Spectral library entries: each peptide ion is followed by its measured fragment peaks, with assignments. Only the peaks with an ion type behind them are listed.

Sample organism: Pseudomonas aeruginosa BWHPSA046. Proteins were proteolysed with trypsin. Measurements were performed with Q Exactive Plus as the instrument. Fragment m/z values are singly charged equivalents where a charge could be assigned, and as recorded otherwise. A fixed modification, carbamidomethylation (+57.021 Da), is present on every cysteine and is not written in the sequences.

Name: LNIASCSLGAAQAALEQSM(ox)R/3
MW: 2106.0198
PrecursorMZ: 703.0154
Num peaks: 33
157.133 10 internal IA-CO
159.077 13 internal AS
171.113 9 internal LG
173.128 9 internal SL-CO
175.119 40 y(1)
183.113 15 internal SL-H2O
185.129 16 internal IA
200.103 35 internal AQ
200.139 15 a(2)
201.123 13 internal SL
211.108 9 b(2)-NH3
228.134 94 b(2)
299.172 8 internal NIA
341.217 19 b(3)
390.187 10 y(6)++
409.188 31 y(3)
473.246 11 y(4)-CH4SO
537.243 37 y(4)
602.292 38 y(5)-CH4SO
666.288 90 y(5)
715.369 51 y(6)-CH4SO
779.371 100 y(6)
786.409 60 y(7)-CH4SO
850.408 93 y(7)
857.447 45 y(8)-CH4SO
916.458 13 b(9)
921.447 83 y(8)
987.489 13 b(10)
1040.510 8 b(11)-H2O
1049.512 25 y(9)
1058.532 12 b(11)
1120.556 11 y(10)
1248.612 14 y(12)
Assignment confidence: near certain, 99%